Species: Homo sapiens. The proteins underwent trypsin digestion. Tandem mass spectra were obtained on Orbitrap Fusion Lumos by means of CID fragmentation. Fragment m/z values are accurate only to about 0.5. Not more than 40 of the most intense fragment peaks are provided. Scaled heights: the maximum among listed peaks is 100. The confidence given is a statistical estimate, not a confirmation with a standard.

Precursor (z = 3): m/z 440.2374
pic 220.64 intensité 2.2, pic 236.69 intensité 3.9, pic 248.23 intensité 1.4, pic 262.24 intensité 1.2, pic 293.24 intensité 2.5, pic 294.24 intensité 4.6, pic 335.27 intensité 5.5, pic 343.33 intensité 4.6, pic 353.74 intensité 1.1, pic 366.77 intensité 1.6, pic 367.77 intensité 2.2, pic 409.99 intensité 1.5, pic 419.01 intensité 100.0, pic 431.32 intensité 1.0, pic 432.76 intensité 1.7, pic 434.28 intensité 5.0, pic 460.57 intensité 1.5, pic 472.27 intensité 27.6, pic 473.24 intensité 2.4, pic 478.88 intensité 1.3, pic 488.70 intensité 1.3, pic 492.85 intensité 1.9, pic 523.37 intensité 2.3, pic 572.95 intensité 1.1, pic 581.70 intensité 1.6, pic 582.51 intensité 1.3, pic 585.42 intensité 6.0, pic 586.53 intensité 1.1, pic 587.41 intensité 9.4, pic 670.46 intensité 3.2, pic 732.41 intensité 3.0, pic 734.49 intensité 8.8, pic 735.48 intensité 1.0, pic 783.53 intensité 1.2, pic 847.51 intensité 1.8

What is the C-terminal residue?
Arginine (R)

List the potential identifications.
{"[TMT6plex]-LPM[Oxidation]FLHC[Carbamidomethyl]R": "99%"}

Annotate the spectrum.
236.69 = y(3)²⁺, 293.24 = y(4)²⁺, 335.27 = y(2), 343.33 = b(1), 367.77 = b(4)²⁺, 434.28 = p-H2O³⁺, 472.27 = y(3), 473.24 = y(3) iso1, 585.42 = y(4), 586.53 = y(4) iso1, 587.41 = b(3), 732.41 = y(5), 734.49 = b(4), 735.48 = b(4) iso1, 847.51 = b(5)

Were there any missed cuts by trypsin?
None present.

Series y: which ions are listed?
y2, y3, y4 and y5.

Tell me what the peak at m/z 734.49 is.
m/z 734.49, ion b(4), the first 4 residues (LPMF), charge 1+.